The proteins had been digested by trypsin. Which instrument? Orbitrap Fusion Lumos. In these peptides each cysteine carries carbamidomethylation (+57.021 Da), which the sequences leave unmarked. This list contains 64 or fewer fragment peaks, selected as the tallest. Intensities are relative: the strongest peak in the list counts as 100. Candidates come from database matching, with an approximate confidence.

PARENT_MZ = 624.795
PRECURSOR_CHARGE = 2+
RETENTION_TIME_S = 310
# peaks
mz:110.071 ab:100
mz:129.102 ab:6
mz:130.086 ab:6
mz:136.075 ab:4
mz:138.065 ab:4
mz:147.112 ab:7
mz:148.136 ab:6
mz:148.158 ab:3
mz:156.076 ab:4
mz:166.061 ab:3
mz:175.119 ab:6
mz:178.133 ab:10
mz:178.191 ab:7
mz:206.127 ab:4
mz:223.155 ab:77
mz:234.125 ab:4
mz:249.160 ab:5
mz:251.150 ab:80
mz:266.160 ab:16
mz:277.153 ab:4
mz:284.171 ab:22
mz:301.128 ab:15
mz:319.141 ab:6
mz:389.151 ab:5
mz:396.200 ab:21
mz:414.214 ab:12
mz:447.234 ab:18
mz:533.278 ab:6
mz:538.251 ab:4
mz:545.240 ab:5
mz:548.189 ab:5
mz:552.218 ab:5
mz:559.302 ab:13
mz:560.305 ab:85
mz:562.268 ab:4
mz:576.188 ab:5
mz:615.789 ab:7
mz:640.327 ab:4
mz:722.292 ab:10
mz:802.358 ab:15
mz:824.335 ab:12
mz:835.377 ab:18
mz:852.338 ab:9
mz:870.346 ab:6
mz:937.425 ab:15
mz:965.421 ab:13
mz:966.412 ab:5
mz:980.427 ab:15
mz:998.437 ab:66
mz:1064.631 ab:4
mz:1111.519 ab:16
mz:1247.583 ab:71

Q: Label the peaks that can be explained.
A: 110.071 is imm(H), 129.102 is y1-H2O, 130.086 is y1-NH3, 136.075 is imm(Y), 147.112 is y1, 223.155 is a2, 249.160 is internal-LY-CO, 251.150 is b2, 266.160 is y2-H2O, 277.153 is internal-LY, 284.171 is y2, 301.128 is internal-YH, 389.151 is internal-ICD, 396.200 is b3-H2O, 414.214 is b3, 447.234 is y3, 545.240 is y4-NH3, 562.268 is y4, 576.188 is internal-CDYH, 615.789 is precursor-H2O²⁺, 722.292 is y5, 802.358 is b6, 835.377 is y6, 937.425 is a7, 965.421 is b7, 980.427 is y7-H2O, 998.437 is y7, 1111.519 is y8

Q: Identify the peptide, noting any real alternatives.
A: HLYICDYHK [99%]

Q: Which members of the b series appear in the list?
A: b2, b3, b6 and b7.

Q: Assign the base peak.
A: m/z 110.071 is due to imm(H), that is, the immonium ion of histidine.